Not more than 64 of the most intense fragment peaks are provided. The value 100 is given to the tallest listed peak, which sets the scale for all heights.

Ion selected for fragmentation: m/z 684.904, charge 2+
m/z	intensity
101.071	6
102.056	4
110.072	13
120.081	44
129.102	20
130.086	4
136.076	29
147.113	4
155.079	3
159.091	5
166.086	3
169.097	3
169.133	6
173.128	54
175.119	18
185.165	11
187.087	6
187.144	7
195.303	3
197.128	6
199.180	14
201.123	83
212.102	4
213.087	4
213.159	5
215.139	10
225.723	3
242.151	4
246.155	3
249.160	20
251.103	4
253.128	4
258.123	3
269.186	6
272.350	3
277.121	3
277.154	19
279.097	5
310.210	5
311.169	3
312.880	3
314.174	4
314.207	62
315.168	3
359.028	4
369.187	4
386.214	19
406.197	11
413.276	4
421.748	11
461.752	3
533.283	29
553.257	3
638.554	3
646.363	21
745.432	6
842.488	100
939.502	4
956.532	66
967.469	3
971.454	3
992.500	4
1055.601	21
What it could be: {"SLLVNPVLFPNR": "confident"}
Modifications: none | Molecular formula: C64H105N17O16 | Intensity explained: 70% | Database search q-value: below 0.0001
Peak identities: y1 +R (175.12) | y3 +PN (386.21) | y4 +F (533.28) | y5 +L (646.36) | y6 +V (745.43) | y7 +P (842.49) | y7(2+) (421.75) | y8 +N (956.53) | y9 +V (1055.60) | b2 +SL (201.12) | b3 +L (314.21) | b4 +V (413.28) | y3-NH3 (369.19) | y8-NH3 (939.50) | a2 (173.13) | internal PV-CO (169.13) | internal LV-CO (185.17) | internal PV (197.13) | internal NP (212.10) | internal LV (213.16) | internal PVL (310.21) | internal VNP (311.17) | imm. F (120.08)

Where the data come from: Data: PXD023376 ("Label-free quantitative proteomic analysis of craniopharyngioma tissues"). Sample origin: Homo sapiens. Sample details: material: tumor tissue; clinical group: adamantinomatous craniopharyngioma. Cleaved with trypsin. The instrument in this experiment was Q Exactive Plus; ions were fragmented by HCD.